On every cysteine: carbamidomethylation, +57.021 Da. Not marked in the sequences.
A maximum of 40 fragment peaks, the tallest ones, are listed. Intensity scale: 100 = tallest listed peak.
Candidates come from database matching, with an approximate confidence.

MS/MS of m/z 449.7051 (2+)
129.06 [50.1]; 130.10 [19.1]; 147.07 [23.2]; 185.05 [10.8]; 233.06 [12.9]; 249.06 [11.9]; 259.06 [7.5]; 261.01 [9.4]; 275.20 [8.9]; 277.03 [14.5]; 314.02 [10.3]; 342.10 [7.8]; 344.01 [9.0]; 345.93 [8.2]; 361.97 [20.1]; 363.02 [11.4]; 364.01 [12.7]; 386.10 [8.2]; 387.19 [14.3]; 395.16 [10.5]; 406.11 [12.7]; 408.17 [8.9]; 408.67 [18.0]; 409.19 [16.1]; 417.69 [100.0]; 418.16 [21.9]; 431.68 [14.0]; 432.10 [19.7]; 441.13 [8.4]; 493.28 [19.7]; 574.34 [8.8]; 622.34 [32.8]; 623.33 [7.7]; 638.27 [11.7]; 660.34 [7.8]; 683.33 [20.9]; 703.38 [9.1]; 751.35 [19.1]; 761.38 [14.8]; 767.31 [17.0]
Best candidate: M(ox)EESMKK
Confidence: secure
Mods: oxidation on M1
Formula: C35H63N9O14S2
Mass error: +2.3 ppm
Share of listed intensity explained: 31%
Cleavages seen: 5 of 6
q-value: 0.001
Observed mass: 897.396 Da
Ions assigned:
147.07 y1+
275.20 y2+
493.28 y4+
622.34 y5+
751.35 y6+
277.03 b2+
406.11 b3+
129.06 y1-H2O+
259.06 b2-H2O+
249.06 a2+
623.33 y5+ iso1

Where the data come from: Sample species: Homo sapiens. Proteolysis was carried out with trypsin. The mass spectrometer used was Orbitrap Fusion Lumos, with HCD as the fragmentation method. Low-resolution MS/MS; allow 0.5 m/z on fragment masses.